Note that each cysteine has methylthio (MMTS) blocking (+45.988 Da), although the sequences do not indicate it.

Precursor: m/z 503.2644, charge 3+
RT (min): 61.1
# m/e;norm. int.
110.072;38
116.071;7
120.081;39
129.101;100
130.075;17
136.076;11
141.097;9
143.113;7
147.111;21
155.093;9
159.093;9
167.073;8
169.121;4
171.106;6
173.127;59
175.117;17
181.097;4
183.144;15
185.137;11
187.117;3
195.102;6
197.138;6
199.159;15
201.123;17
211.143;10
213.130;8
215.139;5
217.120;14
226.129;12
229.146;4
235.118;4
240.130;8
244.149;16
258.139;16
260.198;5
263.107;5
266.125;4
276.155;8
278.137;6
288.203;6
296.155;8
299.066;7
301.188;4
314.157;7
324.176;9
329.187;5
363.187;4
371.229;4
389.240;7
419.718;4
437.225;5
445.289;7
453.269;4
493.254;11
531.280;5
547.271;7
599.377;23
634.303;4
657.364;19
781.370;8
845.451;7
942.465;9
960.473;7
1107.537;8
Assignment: SITVFDSTPDAAKR
Match confidence: confident
Mods: none; Mass error: +2.4 ppm; Bond coverage: 7 of 13; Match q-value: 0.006; Observed mass: 1506.771 Da
Fragment assignments:
* 120.081 = imm F
* 173.127 = a2
* 175.117 = y1
* 201.123 = b2
* 329.187 = y6^2
* 445.289 = y4
* 657.364 = y6
* 845.451 = y8
* 942.465 = y9-H2O
* 960.473 = y9
* 1107.537 = y10

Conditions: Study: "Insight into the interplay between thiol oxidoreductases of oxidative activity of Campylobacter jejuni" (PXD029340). This sample is of Campylobacter jejuni subsp. jejuni 81116 origin. Sample details: strain: 81116; genome: CP000814; material: cells; extract: periplasmic proteins (osmotic shock, TCA precipitation); medium: BHI with 5% fetal bovine serum; time: 16-18 h; setting: microaerobic, 37 °C. Digestion of the proteins employed trypsin. Instrument of acquisition: Q Exactive.